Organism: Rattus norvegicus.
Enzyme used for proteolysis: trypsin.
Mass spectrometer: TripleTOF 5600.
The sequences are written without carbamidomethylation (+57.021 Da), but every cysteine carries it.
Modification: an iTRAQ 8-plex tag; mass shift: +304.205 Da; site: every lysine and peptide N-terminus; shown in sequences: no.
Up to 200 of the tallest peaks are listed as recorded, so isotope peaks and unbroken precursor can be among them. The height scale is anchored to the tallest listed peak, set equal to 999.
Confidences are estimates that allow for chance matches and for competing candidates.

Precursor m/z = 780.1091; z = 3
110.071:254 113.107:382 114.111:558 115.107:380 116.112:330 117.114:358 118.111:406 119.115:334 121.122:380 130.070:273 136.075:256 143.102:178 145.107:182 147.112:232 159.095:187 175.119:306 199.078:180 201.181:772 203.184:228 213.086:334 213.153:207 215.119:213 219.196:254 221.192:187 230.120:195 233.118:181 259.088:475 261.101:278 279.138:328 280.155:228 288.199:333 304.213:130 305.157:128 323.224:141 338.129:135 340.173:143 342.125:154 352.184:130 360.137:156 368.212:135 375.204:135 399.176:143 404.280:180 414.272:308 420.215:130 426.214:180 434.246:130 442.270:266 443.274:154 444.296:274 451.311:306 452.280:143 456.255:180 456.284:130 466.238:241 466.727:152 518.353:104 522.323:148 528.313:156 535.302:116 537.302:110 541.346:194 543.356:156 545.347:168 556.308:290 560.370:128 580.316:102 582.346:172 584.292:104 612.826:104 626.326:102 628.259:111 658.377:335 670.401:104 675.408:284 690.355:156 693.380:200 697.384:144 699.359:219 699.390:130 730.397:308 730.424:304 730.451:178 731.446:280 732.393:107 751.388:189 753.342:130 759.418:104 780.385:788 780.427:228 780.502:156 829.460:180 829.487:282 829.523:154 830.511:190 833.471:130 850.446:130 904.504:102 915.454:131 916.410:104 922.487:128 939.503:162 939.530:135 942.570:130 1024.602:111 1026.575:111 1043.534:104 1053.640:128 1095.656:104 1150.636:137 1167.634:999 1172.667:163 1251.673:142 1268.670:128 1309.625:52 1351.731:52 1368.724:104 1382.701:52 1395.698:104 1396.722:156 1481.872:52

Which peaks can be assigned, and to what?
175.119 [y1]; 288.199 [y2]; 444.296 [y4]; 545.347 [y5]; 730.424 [y7]; 829.487 [y8]; 942.570 [y9]; 404.280 [b1]; 675.408 [b3]; 939.530 [b5]; 1167.634 [b7]; 1268.670 [b8]; 1396.722 [b9]; 833.471 [b12 2+]; 528.313 [y5-NH3]; 543.356 [b2-NH3]; 658.377 [b3-NH3]; 759.418 [b4-NH3]; 922.487 [b5-NH3]; 1251.673 [b8-NH3]; 626.326 [b8-NH3 2+]; 690.355 [b9-NH3 2+]; 939.503 [b14-NH3 2+]; 136.075 [imm(Y)]; 113.107 [reporter]; 114.111 [reporter]; 115.107 [reporter]; 116.112 [reporter]; 117.114 [reporter]; 118.111 [reporter]; 119.115 [reporter]; 121.122 [reporter]

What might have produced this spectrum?
VRDTYLDTQIVGQTGVIR
ID confidence: secure, 99%

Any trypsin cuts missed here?
1 missed, following R2.